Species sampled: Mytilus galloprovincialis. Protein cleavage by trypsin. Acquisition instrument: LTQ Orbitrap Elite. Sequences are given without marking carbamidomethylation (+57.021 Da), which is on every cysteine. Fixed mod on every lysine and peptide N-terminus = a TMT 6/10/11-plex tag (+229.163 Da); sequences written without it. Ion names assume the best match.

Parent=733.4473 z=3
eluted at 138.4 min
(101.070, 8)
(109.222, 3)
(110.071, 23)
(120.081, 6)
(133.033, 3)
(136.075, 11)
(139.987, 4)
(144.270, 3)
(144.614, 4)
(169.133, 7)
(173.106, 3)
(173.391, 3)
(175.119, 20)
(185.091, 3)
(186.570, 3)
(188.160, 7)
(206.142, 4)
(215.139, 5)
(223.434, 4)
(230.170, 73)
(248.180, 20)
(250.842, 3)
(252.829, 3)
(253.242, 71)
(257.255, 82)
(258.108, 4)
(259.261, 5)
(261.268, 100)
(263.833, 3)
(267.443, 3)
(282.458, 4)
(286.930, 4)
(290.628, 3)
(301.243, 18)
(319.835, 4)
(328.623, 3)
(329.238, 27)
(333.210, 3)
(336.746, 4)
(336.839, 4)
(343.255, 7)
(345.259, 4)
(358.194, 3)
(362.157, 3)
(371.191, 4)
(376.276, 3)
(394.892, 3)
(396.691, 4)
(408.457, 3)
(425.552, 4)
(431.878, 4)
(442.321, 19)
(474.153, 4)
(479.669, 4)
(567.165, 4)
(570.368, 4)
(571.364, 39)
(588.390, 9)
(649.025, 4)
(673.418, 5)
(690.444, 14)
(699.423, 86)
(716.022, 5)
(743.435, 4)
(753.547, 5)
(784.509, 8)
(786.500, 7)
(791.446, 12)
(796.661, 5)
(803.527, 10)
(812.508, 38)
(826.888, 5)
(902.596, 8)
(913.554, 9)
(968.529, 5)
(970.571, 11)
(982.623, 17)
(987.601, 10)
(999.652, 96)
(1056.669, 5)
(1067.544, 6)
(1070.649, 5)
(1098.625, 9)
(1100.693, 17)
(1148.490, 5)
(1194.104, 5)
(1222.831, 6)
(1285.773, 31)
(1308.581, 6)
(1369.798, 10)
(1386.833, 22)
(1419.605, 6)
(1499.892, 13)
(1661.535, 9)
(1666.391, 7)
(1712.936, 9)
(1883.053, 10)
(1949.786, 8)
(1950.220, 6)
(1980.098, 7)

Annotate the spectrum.
y1 175.119, y4 690.444, y5 803.527, y6 902.596, y7 999.652, y8 1100.693, y10 1285.773, y11 1386.833, y12 1499.892, b1 329.238, b2 442.321, b3 571.364, b4 699.423, b5 812.508, b6 913.554, b7 970.571, b8 1098.625, y4-17 673.418, y5-17 786.500, y7-17 982.623, y11-17 1369.798, a1 301.243, a5 784.509, internal LT 215.139, internal EQ 258.108, internal LEQ 371.191, imm Q 101.070, cleaved tag 230.170

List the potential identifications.
VLEQLTGQTPVLSKAR
Reliability: confident

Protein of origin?
Large subunit ribosomal protein L11e (MGAL_10B041348, A0A8B6DFD0), residues 38 to 53.

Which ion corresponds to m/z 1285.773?
Ion: y10. m/z: 1285.773. Corresponds to the last 10 residues (GQTPVLSKAR), charge 1+.

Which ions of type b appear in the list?
b1, b2, b3, b4, b5, b6, b7 and b8.